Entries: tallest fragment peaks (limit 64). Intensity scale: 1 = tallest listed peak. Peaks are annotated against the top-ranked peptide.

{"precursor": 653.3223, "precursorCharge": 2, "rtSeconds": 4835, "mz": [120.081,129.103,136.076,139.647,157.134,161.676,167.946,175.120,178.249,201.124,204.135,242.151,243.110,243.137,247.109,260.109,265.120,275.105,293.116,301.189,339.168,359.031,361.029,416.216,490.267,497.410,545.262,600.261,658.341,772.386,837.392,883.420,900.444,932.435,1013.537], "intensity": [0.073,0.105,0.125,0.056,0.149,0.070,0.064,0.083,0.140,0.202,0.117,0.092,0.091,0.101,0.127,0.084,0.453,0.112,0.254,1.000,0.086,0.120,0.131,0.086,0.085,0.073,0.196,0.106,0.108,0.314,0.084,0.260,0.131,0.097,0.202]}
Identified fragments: y2 at 204.135; y3 at 301.189; y4 at 416.216; y5 at 545.262; y6 at 658.341; y7 at 772.386; y8 at 900.444; y9 at 1013.537; b2 at 293.116; y1-18 at 129.103; y8-17 at 883.420; b2-18 at 275.105; a2 at 265.120; int IQ at 242.151; int QN at 243.110; int LE at 243.137; immonium Y at 136.076
Match: EYIQNLEDPGK
Match confidence: firm, 99%
PTMs: none
Chemical formula: C57H88N14O21
Monoisotopic mass: 1304.6248 Da
Precursor error: +4.0 ppm
Share of listed intensity explained: 67%
Cleavages seen: 8 of 10
Species: Caenorhabditis elegans
Order taken from the database: E1-Y2, G10-K11

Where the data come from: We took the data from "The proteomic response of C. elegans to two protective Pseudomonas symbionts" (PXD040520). The sample under study is from Caenorhabditis elegans. Protease for the digest: trypsin. The spectra come from Orbitrap Fusion Lumos, and fragmentation was by HCD.